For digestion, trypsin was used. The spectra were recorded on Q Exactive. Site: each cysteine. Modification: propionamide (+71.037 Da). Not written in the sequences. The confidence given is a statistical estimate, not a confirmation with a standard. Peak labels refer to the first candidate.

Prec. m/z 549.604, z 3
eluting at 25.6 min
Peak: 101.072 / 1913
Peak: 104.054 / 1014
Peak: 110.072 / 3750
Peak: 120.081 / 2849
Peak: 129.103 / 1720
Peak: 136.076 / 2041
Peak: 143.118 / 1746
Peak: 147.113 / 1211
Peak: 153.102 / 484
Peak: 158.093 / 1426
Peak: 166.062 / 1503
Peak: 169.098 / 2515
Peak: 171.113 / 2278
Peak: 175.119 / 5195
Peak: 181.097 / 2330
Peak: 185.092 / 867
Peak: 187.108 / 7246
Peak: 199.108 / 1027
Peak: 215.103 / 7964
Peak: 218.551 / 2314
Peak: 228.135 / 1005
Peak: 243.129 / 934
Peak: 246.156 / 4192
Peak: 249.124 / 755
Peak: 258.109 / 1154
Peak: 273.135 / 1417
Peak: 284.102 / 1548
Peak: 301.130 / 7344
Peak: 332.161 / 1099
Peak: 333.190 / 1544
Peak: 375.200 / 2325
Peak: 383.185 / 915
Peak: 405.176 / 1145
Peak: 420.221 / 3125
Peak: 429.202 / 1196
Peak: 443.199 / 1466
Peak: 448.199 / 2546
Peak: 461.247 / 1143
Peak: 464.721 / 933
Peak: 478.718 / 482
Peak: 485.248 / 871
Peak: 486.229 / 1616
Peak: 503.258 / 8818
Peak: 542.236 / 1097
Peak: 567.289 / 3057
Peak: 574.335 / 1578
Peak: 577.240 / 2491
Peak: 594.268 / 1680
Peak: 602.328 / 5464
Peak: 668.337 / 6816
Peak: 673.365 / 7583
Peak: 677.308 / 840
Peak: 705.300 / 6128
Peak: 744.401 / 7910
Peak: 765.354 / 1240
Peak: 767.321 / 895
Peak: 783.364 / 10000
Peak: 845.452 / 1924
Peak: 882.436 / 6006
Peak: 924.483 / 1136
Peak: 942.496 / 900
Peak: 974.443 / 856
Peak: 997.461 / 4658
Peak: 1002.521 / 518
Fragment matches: 101.072 = Imm-Q, 110.072 = Imm-H, 120.081 = Imm-F, 136.076 = Imm-Y, 143.118 = int. AV-CO, 158.093 = y1-NH3, 171.113 = int. AV, 175.119 = y1, 181.097 = int. PT-H2O, 199.108 = int. PT, 228.135 = int. VQ, 243.129 = y4-H2O++, 246.156 = y2, 258.109 = int. EQ, 273.135 = a2, 301.130 = b2, 375.200 = y3, 405.176 = int. FEQ, 443.199 = b7-H2O++, 448.199 = b3, 478.718 = b8-H2O++, 485.248 = y4-H2O, 486.229 = y4-NH3, 503.258 = y4, 542.236 = int. HFEQ, 577.240 = b4, 602.328 = y5, 673.365 = y6, 677.308 = a5, 705.300 = b5, 744.401 = y7, 845.452 = y8, 924.483 = y9-H2O, 942.496 = y9, 974.443 = b8
Best candidate: YHFEQPTAAVQEAR (prob. 0.99)
Mods: none
Chemical formula: C73H107N21O23
Calculated monoisotopic mass: 1645.7849 Da
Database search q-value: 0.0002
Order not fixed by the main ion series: Y1-H2